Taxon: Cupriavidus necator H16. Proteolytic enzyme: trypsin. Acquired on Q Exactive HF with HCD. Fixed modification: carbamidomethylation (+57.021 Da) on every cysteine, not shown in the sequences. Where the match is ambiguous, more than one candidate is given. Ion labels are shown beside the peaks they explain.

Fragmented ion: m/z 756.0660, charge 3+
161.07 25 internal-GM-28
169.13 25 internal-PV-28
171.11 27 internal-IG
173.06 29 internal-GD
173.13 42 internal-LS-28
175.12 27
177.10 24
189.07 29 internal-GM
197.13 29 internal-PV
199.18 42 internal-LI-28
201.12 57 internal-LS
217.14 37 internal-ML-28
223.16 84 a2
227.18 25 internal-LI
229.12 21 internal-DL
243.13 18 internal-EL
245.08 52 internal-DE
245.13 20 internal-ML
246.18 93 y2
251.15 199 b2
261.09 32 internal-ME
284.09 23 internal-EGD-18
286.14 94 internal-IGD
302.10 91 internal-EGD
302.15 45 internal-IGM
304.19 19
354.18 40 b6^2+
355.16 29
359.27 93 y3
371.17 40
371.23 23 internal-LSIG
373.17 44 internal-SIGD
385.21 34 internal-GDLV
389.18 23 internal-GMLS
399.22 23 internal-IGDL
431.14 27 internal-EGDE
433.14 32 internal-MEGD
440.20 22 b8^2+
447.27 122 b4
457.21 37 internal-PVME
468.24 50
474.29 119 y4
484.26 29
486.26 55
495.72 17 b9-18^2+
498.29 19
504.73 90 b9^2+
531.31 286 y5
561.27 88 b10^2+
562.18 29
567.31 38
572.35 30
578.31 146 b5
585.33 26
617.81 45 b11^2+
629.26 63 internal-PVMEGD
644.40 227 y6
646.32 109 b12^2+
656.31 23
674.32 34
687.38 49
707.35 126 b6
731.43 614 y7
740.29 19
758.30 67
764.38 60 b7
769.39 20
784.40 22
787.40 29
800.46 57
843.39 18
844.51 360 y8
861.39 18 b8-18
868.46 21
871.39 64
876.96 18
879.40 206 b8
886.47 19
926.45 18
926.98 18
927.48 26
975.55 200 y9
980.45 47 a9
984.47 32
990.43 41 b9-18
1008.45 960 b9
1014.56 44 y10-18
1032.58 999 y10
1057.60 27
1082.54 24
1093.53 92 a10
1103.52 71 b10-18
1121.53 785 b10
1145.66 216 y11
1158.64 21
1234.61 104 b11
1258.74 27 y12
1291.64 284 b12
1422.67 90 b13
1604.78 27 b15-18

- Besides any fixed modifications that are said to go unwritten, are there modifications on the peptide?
  No, nothing to report.

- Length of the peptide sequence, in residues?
  21 amino acid residues.

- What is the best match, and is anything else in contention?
  1. HLPVMEGDELIGMLSIGDLVK	confident

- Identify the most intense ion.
  The signal at m/z 1032.58 corresponds to y10, namely the last 10 residues (GMLSIGDLVK), charge 1+.

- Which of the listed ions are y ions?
  y2, y3, y4, y5, y6, y7, y8, y9, y10, y11 and y12.